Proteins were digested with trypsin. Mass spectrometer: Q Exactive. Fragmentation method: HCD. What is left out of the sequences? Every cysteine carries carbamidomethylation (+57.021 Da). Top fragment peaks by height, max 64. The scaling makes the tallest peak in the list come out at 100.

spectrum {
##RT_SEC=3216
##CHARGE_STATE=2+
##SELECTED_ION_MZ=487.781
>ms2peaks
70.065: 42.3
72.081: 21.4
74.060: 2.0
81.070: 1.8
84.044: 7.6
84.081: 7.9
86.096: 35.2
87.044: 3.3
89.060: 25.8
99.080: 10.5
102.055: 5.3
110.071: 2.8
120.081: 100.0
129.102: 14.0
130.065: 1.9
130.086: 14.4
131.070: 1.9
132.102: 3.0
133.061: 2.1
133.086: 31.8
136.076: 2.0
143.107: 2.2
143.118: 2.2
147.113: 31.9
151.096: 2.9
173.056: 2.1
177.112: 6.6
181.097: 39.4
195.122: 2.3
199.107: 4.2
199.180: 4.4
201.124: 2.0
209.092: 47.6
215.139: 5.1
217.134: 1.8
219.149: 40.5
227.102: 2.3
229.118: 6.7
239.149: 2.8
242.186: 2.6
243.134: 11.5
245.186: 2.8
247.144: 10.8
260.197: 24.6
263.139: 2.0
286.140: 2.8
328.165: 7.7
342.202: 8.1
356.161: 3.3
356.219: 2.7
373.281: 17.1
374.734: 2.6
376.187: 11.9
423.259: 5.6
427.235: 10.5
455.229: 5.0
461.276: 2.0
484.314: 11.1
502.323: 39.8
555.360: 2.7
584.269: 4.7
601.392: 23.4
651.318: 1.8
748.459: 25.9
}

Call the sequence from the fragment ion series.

The neutral mass calculated from the precursor m/z 487.781 and charge 2+ is 973.547 Da.

y-ion ladder, read starting at the C-terminus, from H2O plus a proton (19.018):
y1 147.113: +128.095 = K
y2 260.197: +113.084 = L/I
y3 373.281: +113.084 = L/I
y4 502.323: +129.042 = E
y5 601.392: +99.069 = V
y6 748.459: +147.067 = F
The whole peptide (MH+) lies 226.10 above the last y ion, matching perhaps E + P (order unknown)

From these steps alone: {226.10}FVELLK. L = Leu or Ile.

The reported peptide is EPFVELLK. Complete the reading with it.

- EP: calculated 226.095, observed 226.10
Whole peptide: calculated 973.548 Da, measured 973.547.

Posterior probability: 0.99
Annotated peaks:
- 147.11: y(1)
- 260.20: y(2)
- 373.28: y(3)
- 502.32: y(4)
- 601.39: y(5)
- 748.46: y(6)
- 374.73: y(6)^2
- 423.26: y(7)^2
- 227.10: b(2)
- 129.10: y(1)-H2O
- 130.09: y(1)-NH3
- 242.19: y(2)-H2O
- 484.31: y(4)-H2O
- 209.09: b(2)-H2O
- 356.16: b(3)-H2O
- 455.23: b(4)-H2O
- 584.27: b(5)-H2O
- 102.06: a(1)
- 199.11: a(2)
- 201.12: VE-CO internal
- 215.14: EL-CO internal
- 219.15: FV-CO internal
- 229.12: VE internal
- 243.13: EL internal
- 247.14: FV internal
- 342.20: VEL internal
- 356.22: ELL internal
- 376.19: FVE internal
- 70.07: P immonium
- 72.08: V immonium
- 84.04: E-H2O immonium
- 84.08: K-NH3 immonium
- 86.10: L/I immonium
- 120.08: F immonium